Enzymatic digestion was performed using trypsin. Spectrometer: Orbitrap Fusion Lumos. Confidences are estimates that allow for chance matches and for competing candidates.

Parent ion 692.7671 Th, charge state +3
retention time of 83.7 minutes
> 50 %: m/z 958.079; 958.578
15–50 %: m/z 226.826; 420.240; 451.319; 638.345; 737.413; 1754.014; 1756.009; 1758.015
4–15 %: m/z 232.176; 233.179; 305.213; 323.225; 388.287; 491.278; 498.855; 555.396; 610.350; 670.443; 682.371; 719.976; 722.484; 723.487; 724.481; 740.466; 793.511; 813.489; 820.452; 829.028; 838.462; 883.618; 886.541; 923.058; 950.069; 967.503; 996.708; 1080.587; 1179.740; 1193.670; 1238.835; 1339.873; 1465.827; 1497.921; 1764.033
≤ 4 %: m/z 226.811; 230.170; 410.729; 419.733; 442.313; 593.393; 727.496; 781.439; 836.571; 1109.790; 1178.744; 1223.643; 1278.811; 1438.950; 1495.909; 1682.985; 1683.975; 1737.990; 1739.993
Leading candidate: (tmtpro)-DAFVTELLK(tmtpro)K(tmtpro), very high, 99%
Calculated monoisotopic mass: 2075.2812 Da | Precursor mass error: -0.8 ppm | Intensity explained: 41% | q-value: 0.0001 | Precursor neutral mass: 2075.279 Da | Stretches of unproven order: none
Fragment assignments: 451.319 = y1, 638.345 = b3, 420.240 = b1, 737.413 = b4, 967.503 = b6, 491.278 = b2, 883.618 = y2, 305.213 = intact tag, 1080.587 = b7, 813.489 = b9++, 838.462 = b5, 1193.670 = b8, 829.028 = y9++, 555.396 = y4++, 996.708 = y3, 1339.873 = y6, 670.443 = y6++, 610.350 = a3, 1238.835 = y5, 820.452 = b5-H2O, 719.976 = y7++, 498.855 = y3++, 793.511 = y8++, 442.313 = y2++, 1109.790 = y4, 1438.950 = y7